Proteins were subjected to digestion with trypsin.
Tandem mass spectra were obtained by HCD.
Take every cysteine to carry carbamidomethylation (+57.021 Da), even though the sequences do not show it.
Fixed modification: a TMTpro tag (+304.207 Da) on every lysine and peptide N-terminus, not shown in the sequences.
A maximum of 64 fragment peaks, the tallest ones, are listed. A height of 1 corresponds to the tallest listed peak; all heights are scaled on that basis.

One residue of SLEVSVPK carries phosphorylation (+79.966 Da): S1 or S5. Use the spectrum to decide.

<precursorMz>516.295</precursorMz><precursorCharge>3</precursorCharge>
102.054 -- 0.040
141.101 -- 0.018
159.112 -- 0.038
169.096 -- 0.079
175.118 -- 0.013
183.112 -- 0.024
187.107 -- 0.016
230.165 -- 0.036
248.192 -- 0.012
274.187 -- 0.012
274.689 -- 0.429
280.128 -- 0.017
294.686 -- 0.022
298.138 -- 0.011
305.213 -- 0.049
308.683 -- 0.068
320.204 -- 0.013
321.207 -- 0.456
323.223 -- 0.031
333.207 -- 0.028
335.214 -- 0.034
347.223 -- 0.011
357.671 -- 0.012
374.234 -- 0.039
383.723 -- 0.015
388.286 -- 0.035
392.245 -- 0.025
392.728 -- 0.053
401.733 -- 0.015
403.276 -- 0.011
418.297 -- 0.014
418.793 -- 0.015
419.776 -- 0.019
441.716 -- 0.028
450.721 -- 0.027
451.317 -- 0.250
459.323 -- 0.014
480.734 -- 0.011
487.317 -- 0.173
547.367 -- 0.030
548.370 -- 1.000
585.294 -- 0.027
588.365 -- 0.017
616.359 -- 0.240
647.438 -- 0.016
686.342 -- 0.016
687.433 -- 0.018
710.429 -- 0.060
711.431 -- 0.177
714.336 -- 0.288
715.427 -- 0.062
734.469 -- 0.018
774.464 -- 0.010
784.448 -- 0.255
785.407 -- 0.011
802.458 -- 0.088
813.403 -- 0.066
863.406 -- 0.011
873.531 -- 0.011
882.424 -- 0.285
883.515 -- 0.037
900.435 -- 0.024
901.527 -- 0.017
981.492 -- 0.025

Modification at S1 explains b2 at 585.294, b3 at 714.336 and b4 at 813.403; modification at S5 does not. The site turns out to be S1: S(ph)LEVSVPK.

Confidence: 0.99
Peak assignments: {"102.05": "imm(E)", "159.11": "internal VS-CO", "169.10": "internal VS-H2O", "187.11": "internal VS", "274.69": "y2²⁺", "305.21": "intact tag", "451.32": "y1", "487.32": "b2-H3PO4", "548.37": "y2", "585.29": "b2", "616.36": "b3-H3PO4", "647.44": "y3", "686.34": "a3", "714.34": "b3", "715.43": "b4-H3PO4", "734.47": "y4", "785.41": "a4", "802.46": "b5-H3PO4", "813.40": "b4", "882.42": "b5-H2O", "900.44": "b5", "901.53": "b6-H3PO4", "981.49": "b6-H2O"}